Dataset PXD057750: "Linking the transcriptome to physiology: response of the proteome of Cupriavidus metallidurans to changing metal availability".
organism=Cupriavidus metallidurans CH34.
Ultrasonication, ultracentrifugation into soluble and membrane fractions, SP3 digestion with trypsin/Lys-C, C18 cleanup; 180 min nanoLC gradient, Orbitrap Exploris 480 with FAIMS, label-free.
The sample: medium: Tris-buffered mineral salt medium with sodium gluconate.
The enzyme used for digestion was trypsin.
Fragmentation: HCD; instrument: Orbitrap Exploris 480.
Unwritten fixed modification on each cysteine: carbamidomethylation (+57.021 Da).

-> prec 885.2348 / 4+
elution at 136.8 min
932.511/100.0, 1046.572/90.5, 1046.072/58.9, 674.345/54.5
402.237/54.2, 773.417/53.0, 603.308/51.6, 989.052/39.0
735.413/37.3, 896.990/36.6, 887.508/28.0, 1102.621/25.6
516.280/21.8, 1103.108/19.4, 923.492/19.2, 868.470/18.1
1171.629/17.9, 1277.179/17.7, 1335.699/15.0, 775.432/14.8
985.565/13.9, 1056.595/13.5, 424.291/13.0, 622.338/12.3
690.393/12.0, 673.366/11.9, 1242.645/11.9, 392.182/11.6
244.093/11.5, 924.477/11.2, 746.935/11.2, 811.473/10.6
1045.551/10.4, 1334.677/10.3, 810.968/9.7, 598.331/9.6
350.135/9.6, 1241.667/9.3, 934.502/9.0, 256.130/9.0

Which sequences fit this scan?
KPVVVVGSMRPGTALGADGALNLYDAVLVASNPASK [near certain, 99%]

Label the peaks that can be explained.
y4 402.237; y5 516.280; y6 603.308; y7 674.345; y8 773.417; y10 985.565; y11 1056.595; y12 1171.629; y13 1334.677; b4 424.291; b14^2+ 690.393; b15^2+ 746.935; b17^2+ 810.968; b18^2+ 868.470; b19^2+ 896.990; b19^3+ 598.331; b20^2+ 932.511; b21^2+ 989.052; b22^2+ 1046.072; b23^2+ 1102.621; b23^3+ 735.413; b25^2+ 1241.667; b26^2+ 1277.179; b20-18^2+ 923.492; GAD internal 244.093; PGT internal 256.130; YDA internal 350.135; LYD internal 392.182; b17^2+ 13C 811.473; b22^2+ 13C 1046.572

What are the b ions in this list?
b4, b14, b15, b17, b18, b19, b20, b21, b22, b23, b25 and b26.